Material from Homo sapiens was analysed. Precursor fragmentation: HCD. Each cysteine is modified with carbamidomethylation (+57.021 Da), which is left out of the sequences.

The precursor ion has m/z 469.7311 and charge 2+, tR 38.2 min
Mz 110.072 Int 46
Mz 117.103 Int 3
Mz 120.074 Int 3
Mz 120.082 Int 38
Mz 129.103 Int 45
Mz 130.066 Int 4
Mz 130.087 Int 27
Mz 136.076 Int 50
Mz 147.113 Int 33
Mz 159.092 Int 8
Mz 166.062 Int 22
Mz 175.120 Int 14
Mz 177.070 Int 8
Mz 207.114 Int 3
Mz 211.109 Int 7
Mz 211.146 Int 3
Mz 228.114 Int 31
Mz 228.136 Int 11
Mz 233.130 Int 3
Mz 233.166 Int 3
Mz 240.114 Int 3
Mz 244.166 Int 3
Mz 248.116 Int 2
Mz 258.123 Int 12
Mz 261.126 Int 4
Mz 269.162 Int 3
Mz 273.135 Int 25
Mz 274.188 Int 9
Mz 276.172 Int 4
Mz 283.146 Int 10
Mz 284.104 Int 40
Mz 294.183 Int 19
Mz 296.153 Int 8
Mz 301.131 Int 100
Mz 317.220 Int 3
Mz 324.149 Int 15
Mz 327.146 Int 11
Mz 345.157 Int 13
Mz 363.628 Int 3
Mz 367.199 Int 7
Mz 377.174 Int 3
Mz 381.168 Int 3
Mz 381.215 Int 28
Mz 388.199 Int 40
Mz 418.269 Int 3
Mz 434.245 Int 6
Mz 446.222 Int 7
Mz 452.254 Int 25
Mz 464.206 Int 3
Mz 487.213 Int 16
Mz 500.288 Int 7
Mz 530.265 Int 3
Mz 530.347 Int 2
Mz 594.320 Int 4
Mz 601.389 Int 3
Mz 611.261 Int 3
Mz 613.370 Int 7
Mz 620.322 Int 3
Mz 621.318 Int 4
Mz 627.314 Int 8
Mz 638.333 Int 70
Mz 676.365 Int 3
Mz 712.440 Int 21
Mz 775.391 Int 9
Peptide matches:
* YHWASFK (confidence 0.99)
Formula: C47H59N11O10
Explained intensity: 70%
Protein's organism: Homo sapiens
Neutral mass: 937.448 Da
Order not shown by the fragments: none
Assigned peaks: [(301.131, "b2"), (638.333, "y5"), (136.076, "immonium Y"), (110.072, "immonium H"), (129.103, "y1-H2O"), (388.199, "y6(2+)"), (120.082, "immonium F"), (147.113, "y1"), (381.215, "y3"), (130.087, "y1-NH3"), (273.135, "a2"), (452.254, "y4"), (294.183, "y2"), (487.213, "b3"), (324.149, "internal-HW"), (345.157, "internal-WAS"), (258.123, "internal-WA"), (327.146, "internal-WAS-H2O"), (775.391, "y6"), (159.092, "immonium W"), (296.153, "internal-HW-CO"), (434.245, "y4-H2O"), (276.172, "y2-H2O"), (620.322, "y5-H2O")]